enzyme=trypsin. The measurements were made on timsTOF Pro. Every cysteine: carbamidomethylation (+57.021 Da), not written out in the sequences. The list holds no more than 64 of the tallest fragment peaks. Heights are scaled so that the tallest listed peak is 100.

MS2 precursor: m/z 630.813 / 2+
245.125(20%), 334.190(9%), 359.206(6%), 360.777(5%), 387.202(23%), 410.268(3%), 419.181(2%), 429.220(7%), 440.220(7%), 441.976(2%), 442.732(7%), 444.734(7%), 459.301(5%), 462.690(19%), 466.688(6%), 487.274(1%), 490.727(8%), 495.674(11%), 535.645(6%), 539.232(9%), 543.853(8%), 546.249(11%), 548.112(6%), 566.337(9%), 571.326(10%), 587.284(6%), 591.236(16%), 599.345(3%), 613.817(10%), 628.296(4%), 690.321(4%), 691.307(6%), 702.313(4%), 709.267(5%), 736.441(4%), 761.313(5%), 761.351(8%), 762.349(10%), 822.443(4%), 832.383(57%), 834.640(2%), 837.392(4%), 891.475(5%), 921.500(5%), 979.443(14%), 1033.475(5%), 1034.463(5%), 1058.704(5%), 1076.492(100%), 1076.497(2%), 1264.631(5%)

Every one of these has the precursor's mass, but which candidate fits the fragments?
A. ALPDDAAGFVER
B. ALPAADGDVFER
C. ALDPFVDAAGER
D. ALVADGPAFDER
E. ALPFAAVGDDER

E; ALPFAAVGDDER.

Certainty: 99%
Annotated peaks:
y_3 419.181
y_5 591.236
y_7 761.351
y_8 832.383
y_9 979.443
y_10 1076.497
b_6 571.326
PFAA internal 387.202